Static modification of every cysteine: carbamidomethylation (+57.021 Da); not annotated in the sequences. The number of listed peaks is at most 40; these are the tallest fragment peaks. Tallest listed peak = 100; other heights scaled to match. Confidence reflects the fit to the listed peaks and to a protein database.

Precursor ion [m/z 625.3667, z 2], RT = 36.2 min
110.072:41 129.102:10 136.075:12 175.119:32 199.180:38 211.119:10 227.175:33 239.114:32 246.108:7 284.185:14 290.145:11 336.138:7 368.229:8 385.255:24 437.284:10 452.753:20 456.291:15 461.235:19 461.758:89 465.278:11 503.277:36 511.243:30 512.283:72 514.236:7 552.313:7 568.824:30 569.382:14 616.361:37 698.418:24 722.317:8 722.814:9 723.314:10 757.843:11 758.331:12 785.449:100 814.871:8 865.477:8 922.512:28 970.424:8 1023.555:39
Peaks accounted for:
175.119,y1 +R
385.255,y3 +PL
456.291,y4 +A
698.418,y6 +EL
785.449,y7 +S
922.512,y8 +H
461.758,y8^2
1023.555,y9 +T
512.283,y9^2
568.824,y10^2 +L
227.175,b2 +IL
465.278,b4 +TH
552.313,b5 +S
865.477,b8 +ELA
368.229,y3-NH3
452.753,y8-H2O^2
503.277,y9-H2O^2
199.180,a2
437.284,a4
616.361,precursor-H2O^2
211.119,internal-TH-CO
239.114,internal-TH
110.072,imm. H
Interpretation: ILTHSELAPLR
ID confidence: 0.99
PTMs: none
Molecular formula: C56H96N16O16
Precursor error: -0.1 ppm
Matched intensity: 79%
Cleavages seen: 8 of 10
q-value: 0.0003
Order taken from the database: E6-L7, P9-L10

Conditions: The sample derives from Mus musculus. The sample: material: cerebrospinal fluid; extract: ENRICH-iST bead enrichment. The sample was digested using trypsin. The instrument used was Q Exactive.